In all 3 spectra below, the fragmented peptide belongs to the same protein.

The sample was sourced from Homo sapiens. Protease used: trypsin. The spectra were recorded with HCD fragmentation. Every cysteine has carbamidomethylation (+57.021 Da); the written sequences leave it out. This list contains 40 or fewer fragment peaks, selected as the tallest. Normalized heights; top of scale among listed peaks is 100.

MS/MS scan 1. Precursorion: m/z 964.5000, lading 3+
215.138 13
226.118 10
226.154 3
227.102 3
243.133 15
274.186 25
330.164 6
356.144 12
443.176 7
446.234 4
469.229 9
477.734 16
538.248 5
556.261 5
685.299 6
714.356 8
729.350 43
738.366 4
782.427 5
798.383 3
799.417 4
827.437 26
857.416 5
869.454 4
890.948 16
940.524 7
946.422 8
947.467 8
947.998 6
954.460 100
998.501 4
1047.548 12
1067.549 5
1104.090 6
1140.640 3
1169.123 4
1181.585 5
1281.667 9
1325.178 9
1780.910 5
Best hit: IESPEEISLLPKTSWNIPQPGEGDVR (very likely)
Peak labels:
y(2)+	274.19
y(4)+	446.23
y(7)+	729.35
y(8)+	857.42
y(9)+	954.46
y(9)++	477.73
y(10)+	1067.55
y(11)+	1181.59
y(16)++	890.95
y(19)++	1047.55
y(20)++	1104.09
y(23)++	1281.67
y(24)++	1325.18
b(2)+	243.13
b(3)+	330.16
b(5)+	556.26
b(6)+	685.30
b(7)+	798.38
b(9)+	998.50
b(5)-H2O+	538.25
a(2)+	215.14
int(PQ)	226.12
int(PK)	226.15
int(PE)	227.10
int(PEE)	356.14
int(ESPE)	443.18
int(PEEI)	469.23
int(PKTSWN)	714.36

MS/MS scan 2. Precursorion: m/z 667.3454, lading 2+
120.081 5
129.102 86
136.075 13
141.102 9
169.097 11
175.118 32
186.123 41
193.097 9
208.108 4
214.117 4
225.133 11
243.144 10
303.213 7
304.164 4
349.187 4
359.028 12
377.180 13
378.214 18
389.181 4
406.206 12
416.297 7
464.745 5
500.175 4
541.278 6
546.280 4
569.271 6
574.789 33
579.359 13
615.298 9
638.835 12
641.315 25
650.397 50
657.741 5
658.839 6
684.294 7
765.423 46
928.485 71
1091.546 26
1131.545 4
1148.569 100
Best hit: GKGYYDAYLKR (near certain)
Peak labels:
y(1)+	175.12
y(2)+	303.21
y(3)+	416.30
y(4)+	579.36
y(5)+	650.40
y(6)+	765.42
y(7)+	928.49
y(7)++	464.75
y(8)+	1091.55
y(8)++	546.28
y(9)+	1148.57
y(9)++	574.79
y(10)++	638.84
b(2)+	186.12
b(3)+	243.14
b(4)+	406.21
b(5)+	569.27
b(6)+	684.29
y(9)-NH3+	1131.55
b(2)-NH3+	169.10
b(3)-H2O+	225.13
b(4)-NH3+	389.18
a(4)+	378.21
a(5)+	541.28
prec-NH3++	658.84
int(KGY)	349.19
imm(Y)	136.08

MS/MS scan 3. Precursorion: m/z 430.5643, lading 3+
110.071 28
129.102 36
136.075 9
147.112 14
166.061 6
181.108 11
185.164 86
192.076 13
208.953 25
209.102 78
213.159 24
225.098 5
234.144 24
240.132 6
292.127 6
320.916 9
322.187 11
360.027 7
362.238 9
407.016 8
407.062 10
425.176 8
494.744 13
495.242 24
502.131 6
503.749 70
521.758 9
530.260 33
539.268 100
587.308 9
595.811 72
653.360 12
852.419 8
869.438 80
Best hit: VIAHSEYQKSK (near certain)
Peak labels:
y(1)+	147.11
y(2)+	234.14
y(3)+	362.24
y(5)+	653.36
y(7)+	869.44
y(8)++	503.75
y(9)++	539.27
y(10)++	595.81
b(2)+	213.16
y(1)-H2O+	129.10
y(8)-H2O++	494.74
y(8)-NH3++	495.24
y(9)-H2O++	530.26
a(2)+	185.16
int(AH-CO)	181.11
int(AH)	209.10
int(HS)	225.10
int(YQ)	292.13
int(IAH)	322.19
int(AHSE)	425.18
imm(H)	110.07
imm(Y)	136.08

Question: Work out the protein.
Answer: 5-formyltetrahydrofolate cyclo-ligase (MTHFS, P49914).

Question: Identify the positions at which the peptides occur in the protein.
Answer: VIAHSEYQKSK (40-50), IESPEEISLLPKTSWNIPQPGEGDVR (95-120), GKGYYDAYLKR (149-159).

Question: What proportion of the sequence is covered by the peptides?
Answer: 48/203 residues (24%).